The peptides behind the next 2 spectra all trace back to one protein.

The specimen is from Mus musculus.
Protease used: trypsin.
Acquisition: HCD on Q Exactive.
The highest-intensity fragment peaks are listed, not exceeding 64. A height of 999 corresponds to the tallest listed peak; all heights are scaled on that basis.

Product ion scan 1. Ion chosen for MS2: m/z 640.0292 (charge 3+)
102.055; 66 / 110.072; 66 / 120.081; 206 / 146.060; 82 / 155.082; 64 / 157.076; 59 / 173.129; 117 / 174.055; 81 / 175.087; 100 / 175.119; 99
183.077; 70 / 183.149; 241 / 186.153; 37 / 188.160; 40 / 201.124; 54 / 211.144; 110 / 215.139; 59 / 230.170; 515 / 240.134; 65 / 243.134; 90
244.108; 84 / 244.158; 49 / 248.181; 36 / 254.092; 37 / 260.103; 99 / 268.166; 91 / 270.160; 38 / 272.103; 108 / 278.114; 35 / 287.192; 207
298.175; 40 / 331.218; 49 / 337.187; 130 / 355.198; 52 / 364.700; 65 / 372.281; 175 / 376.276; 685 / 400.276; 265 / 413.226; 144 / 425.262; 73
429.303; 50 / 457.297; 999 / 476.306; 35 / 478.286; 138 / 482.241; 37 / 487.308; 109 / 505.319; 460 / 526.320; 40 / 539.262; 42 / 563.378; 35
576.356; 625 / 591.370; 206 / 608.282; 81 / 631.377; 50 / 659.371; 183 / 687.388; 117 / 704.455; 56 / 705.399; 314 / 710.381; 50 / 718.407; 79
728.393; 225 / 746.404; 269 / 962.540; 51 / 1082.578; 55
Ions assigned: 376.276 (y1 +K(tmt)) | 505.319 (y2 +E) | 576.356 (y3 +A) | 705.399 (y4 +E) | 962.540 (y7 +GSL) | 287.192 (b1 +(tmt)-G) | 400.276 (b2 +I) | 457.297 (b3 +G) | 659.371 (b4 +W(ox)) | 746.404 (b5 +S) | 487.308 (y2-H2O) | 244.158 (y2-H2O 2+) | 687.388 (y4-H2O) | 728.393 (b5-H2O) | 1082.578 (b9-H2O) | 372.281 (a2) | 429.303 (a3) | 631.377 (a4) | 718.407 (a5) | 173.129 (int. SL-CO) | 183.149 (int. PL-CO) | 201.124 (int. SL) | 211.144 (int. PL) | 215.139 (int. LE-CO) | 243.134 (int. LE) | 260.103 (int. GW(ox)) | 268.166 (int. PLG) | 298.175 (int. SPL) | 355.198 (int. SPLG) | 102.055 (Imm-E) | 230.170 (tag ion)
Candidate peptides:
1. (tmt)-GIGW(ox)SPLGSLEAEK(tmt) (highly likely, 90%)

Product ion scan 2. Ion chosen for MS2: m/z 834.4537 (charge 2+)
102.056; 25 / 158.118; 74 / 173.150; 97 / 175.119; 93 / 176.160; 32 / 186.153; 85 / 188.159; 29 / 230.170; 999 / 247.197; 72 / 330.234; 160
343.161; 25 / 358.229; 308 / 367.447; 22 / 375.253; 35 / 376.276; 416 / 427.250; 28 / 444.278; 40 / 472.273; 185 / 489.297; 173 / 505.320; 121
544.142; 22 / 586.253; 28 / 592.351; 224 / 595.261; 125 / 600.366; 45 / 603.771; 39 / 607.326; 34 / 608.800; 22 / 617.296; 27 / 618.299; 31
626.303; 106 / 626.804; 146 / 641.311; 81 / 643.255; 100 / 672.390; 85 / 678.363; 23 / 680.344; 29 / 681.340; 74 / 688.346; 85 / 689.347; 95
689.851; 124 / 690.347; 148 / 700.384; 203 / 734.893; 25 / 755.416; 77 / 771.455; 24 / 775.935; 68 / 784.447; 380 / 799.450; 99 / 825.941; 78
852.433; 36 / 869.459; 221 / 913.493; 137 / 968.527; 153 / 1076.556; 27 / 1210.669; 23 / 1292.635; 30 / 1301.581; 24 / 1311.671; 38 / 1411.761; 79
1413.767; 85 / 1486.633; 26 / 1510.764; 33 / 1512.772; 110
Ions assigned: 376.276 (y1 +K(tmt)) | 505.320 (y2 +E) | 592.351 (y3 +S) | 755.416 (y4 +Y) | 869.459 (y5 +N) | 968.527 (y6 +V) | 358.229 (b1 +(tmt)-Q) | 472.273 (b2 +N) | 700.384 (b3 +K(succ)) | 799.450 (b4 +V) | 913.493 (b5 +N) | 1076.556 (b6 +Y) | 1292.635 (b8 +SE) | 852.433 (y5-NH3) | 330.234 (a1) | 444.278 (a2) | 672.390 (a3) | 771.455 (a4) | 825.941 (precursor-NH3 2+) | 102.056 (Imm-E) | 230.170 (tag ion)
Candidate peptides:
1. (tmt)-QNK(succ)VNYSEK(tmt) (highly likely, 90%)

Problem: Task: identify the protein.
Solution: Nebulin (Neb, A0A571BF58).